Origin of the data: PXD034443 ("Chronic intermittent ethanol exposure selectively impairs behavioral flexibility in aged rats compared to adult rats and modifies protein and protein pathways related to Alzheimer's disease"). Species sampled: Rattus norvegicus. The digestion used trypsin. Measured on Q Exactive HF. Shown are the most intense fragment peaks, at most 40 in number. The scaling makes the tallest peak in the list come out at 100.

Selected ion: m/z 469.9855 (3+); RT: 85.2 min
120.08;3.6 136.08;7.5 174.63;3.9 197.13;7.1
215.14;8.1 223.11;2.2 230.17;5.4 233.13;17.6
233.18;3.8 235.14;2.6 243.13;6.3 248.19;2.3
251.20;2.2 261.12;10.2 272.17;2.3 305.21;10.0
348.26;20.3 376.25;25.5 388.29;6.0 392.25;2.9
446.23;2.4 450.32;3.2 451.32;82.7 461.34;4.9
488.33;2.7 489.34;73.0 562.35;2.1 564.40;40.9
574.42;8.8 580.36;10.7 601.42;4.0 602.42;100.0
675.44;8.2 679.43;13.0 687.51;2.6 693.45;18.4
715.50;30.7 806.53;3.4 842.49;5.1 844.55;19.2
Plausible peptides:
- [TMTpro]-ALLLELK[TMTpro], probability 98%
Chemical formula: C54[13C]14H120N10[15N]4O16
Theoretical neutral mass: 1406.9358 Da
Precursor mass error: -0.8 ppm
Bond coverage: 6 of 6
Neutral mass: 1406.935 Da
Order not fixed by the main ion series: none
Peaks accounted for:
| m/z | ion |
|---|---|
| 451.32 | y1 |
| 564.40 | y2 |
| 693.45 | y3 |
| 806.53 | y4 |
| 376.25 | b1 |
| 489.34 | b2 |
| 602.42 | b3 |
| 715.50 | b4 |
| 844.55 | b5 |
| 675.44 | y3-18 |
| 348.26 | a1 |
| 461.34 | a2 |
| 574.42 | a3 |
| 687.51 | a4 |
| 215.14 | int(LE-28) |
| 243.13 | int(LE) |
| 305.21 | whole tag |